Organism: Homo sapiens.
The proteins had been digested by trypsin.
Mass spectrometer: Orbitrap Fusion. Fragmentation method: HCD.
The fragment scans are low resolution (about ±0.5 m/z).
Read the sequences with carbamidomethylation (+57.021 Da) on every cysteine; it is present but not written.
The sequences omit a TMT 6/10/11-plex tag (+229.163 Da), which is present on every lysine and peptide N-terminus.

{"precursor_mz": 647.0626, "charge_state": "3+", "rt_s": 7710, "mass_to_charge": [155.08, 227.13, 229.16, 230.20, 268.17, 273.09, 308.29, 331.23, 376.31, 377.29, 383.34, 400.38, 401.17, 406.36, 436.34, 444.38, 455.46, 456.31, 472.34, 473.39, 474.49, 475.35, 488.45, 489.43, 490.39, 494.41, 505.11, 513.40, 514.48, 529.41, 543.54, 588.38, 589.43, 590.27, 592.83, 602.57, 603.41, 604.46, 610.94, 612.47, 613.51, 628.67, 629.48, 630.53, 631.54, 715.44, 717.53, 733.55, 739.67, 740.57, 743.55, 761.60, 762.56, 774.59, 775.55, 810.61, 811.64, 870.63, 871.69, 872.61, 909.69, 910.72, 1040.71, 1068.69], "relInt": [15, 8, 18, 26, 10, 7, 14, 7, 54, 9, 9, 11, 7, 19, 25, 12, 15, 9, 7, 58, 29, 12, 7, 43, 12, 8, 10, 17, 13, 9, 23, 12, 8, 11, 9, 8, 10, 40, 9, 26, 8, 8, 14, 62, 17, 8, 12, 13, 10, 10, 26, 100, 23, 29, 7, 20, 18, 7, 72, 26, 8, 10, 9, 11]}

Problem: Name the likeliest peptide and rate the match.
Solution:
1. TLVSMPPLPGLDLK (99%)

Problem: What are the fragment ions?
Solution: b(1) at 331.23; y(1) at 376.31; y(1) iso1 at 377.29; y(6)²⁺ at 436.34; b(2) at 444.38; y(2)-NH3 at 472.34; y(2) at 489.43; y(2) iso1 at 490.39; b(3) at 543.54; y(9)²⁺ at 590.27; y(3) at 604.46; b(4) at 630.53; b(4) iso1 at 631.54; y(4) at 717.53; a(5) at 733.55; y(12)-H2O²⁺ at 739.67; b(5)-H2O at 743.55; b(5) at 761.60; b(5) iso1 at 762.56; y(5) at 774.59; y(5) iso1 at 775.55; y(6) at 871.69; y(6) iso1 at 872.61; b(8) at 1068.69

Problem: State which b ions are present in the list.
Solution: b1, b2, b3, b4, b5 and b8.

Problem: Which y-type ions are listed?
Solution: y1, y2, y3, y4, y5, y6 and y9.